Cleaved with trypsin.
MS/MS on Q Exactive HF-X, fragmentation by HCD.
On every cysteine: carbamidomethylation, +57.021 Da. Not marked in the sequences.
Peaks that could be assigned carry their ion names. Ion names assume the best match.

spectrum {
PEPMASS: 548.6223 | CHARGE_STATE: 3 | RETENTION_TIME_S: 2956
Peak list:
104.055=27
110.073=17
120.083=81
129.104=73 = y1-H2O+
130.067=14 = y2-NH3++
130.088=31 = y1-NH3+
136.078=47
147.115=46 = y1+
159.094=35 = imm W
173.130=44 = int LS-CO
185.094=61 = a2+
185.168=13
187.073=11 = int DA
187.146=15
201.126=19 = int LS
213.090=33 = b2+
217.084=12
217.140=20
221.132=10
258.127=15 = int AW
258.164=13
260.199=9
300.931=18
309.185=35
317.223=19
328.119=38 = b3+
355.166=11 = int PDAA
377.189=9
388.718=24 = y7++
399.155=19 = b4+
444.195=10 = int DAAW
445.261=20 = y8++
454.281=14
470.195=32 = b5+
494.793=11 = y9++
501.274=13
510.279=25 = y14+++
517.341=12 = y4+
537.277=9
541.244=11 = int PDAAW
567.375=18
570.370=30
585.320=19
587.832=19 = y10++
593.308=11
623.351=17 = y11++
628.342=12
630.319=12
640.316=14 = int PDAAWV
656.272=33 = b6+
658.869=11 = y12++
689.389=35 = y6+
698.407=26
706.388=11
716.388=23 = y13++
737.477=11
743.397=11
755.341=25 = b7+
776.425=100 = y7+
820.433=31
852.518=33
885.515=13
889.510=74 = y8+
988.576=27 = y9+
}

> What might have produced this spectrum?
DPDAAWVLSGDKLEK
Reliability: almost certain